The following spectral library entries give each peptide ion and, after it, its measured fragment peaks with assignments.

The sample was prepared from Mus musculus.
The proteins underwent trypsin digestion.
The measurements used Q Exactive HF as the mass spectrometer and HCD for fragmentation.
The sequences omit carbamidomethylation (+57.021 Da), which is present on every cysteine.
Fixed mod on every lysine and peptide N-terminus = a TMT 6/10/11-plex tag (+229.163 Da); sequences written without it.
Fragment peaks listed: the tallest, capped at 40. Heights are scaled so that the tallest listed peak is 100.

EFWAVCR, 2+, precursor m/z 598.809
120.081 15 immonium F
133.043 38 immonium C(cam)
158.093 30 y1-NH3
159.092 47 immonium W
175.119 100 y1
176.160 7
188.160 11
203.060 12
230.171 85 whole tag
230.177 10
248.181 38
248.187 6
258.124 17 int WA
260.107 6 int VC
275.118 6
301.097 12
301.425 28
306.160 12 int FW-CO
318.123 58 y2-NH3
331.217 35 a1
334.156 23 int FW
335.150 12 y2
348.156 13
359.213 50 b1
405.192 28 int FWA
417.192 6 y3-NH3
434.218 6 y3
478.286 19 a2
505.256 15 y4
506.282 68 b2
664.367 30 a3
691.335 16 y5
692.362 78 b3
735.404 13 a4
763.399 69 b4
838.404 28 y6
967.444 6
1038.484 33
1041.493 25
1042.490 27
Estimated confidence: 0.99

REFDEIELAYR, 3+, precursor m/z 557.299
120.081 41 immonium F
136.076 93 immonium Y
158.092 41 y1-NH3
175.119 100 y1
193.639 12 b1 2+
197.128 13
206.092 15
207.113 15 int AY-CO
209.071 7
213.848 56
213.855 8
215.139 16 int EI-CO
230.170 48 whole tag
235.108 12 int AY
243.134 20 int EI
244.163 22
248.181 31
301.426 25
316.218 7
321.155 39 y2-NH3
338.182 7 y2
344.213 16
353.216 24
376.275 18
389.208 66 b4 2+
409.219 30 y3
439.732 15
453.729 12 b5 2+
470.292 18
498.287 30 b2-NH3
522.303 42 y4
574.792 25 b7 2+
633.333 12 y5-H2O
645.356 12 b3-NH3
651.345 42 y5
760.383 41 b4-NH3
764.429 13 y6
777.409 23 b4
889.423 20 b5-NH3
893.469 17 y7
Estimated confidence: 0.99

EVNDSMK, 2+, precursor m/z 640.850
173.150 5
175.119 6
175.156 2
176.160 7
186.153 5
188.160 10
229.166 2
230.170 100 whole tag
230.176 8
248.181 28
301.421 6
301.432 3
323.234 2
331.217 23 a1
350.195 5
359.212 48 b1
376.275 24 y1
430.286 9 a2
458.281 12 b2
507.317 7 y2
544.329 4 a3
572.323 10 b3
594.348 32 y3
615.365 5
687.351 34 b4
709.376 6 y4
756.373 2 b5-H2O
774.382 9 b5
806.393 2 y5-NH3
823.419 9 y5
877.428 4 a6
905.422 4 b6
922.488 9 y6
923.435 2
1051.529 3
1105.547 4
1109.549 2
1122.570 9
1123.565 11
1126.575 9
Estimated confidence: 0.99